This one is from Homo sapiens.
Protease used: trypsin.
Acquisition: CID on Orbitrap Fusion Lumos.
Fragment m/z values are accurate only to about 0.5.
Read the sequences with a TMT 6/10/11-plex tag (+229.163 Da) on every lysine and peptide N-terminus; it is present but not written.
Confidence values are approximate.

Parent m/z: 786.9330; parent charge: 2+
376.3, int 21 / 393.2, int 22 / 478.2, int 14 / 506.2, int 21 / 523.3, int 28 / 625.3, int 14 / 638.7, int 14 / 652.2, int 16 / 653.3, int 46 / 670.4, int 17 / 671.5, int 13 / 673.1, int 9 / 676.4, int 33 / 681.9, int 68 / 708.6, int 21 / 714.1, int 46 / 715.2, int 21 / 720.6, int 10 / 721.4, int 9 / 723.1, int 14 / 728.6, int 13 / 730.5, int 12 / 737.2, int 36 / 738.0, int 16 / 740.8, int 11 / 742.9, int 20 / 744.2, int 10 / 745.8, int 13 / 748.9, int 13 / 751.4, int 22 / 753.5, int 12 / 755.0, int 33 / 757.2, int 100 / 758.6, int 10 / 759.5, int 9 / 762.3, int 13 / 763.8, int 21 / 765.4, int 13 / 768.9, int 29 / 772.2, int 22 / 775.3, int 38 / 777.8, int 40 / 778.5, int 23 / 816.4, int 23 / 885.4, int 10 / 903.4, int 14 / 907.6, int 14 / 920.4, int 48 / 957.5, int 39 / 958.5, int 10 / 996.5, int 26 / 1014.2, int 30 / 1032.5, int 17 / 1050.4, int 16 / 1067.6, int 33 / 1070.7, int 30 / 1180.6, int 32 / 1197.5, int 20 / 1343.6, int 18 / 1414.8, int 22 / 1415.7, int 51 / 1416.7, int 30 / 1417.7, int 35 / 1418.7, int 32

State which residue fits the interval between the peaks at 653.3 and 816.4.
Subtraction gives 163.1, which matches the residue mass of tyrosine (Y) (163.1).

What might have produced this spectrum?
M(+31.99)LFYSFFK
Confidence in the match: very likely, 90%
Alternatives: none found

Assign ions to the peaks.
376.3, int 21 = y(1) / 393.2, int 22 = b(1) / 478.2, int 14 = a(2) / 506.2, int 21 = b(2) / 523.3, int 28 = y(2) / 625.3, int 14 = a(3) / 638.7, int 14 = ? / 652.2, int 16 = ? / 653.3, int 46 = b(3) / 670.4, int 17 = y(3) / 671.5, int 13 = ? / 673.1, int 9 = ? / 676.4, int 33 = ? / 681.9, int 68 = ? / 708.6, int 21 = ? / 714.1, int 46 = ? / 715.2, int 21 = ? / 720.6, int 10 = ? / 721.4, int 9 = ? / 723.1, int 14 = ? / 728.6, int 13 = ? / 730.5, int 12 = ? / 737.2, int 36 = ? / 738.0, int 16 = ? / 740.8, int 11 = ? / 742.9, int 20 = ? / 744.2, int 10 = ? / 745.8, int 13 = ? / 748.9, int 13 = ? / 751.4, int 22 = ? / 753.5, int 12 = ? / 755.0, int 33 = ? / 757.2, int 100 = y(4) / 758.6, int 10 = ? / 759.5, int 9 = ? / 762.3, int 13 = ? / 763.8, int 21 = ? / 765.4, int 13 = ? / 768.9, int 29 = ? / 772.2, int 22 = ? / 775.3, int 38 = ? / 777.8, int 40 = prec-H2O(2+) / 778.5, int 23 = ? / 816.4, int 23 = b(4) / 885.4, int 10 = b(5)-H2O / 903.4, int 14 = b(5) / 907.6, int 14 = ? / 920.4, int 48 = y(5) / 957.5, int 39 = ? / 958.5, int 10 = ? / 996.5, int 26 = ? / 1014.2, int 30 = ? / 1032.5, int 17 = b(6)-H2O / 1050.4, int 16 = b(6) / 1067.6, int 33 = y(6) / 1070.7, int 30 = ? / 1180.6, int 32 = y(7) / 1197.5, int 20 = b(7) / 1343.6, int 18 = ? / 1414.8, int 22 = ? / 1415.7, int 51 = ? / 1416.7, int 30 = ? / 1417.7, int 35 = ? / 1418.7, int 32 = ?

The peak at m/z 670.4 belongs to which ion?
m/z 670.4 is due to y(3), that is, the last 3 residues (FFK), charge 1+.

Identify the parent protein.
U6 snRNA-associated Sm-like protein LSm2 (LSM2, Q9Y333), residues 1 to 8.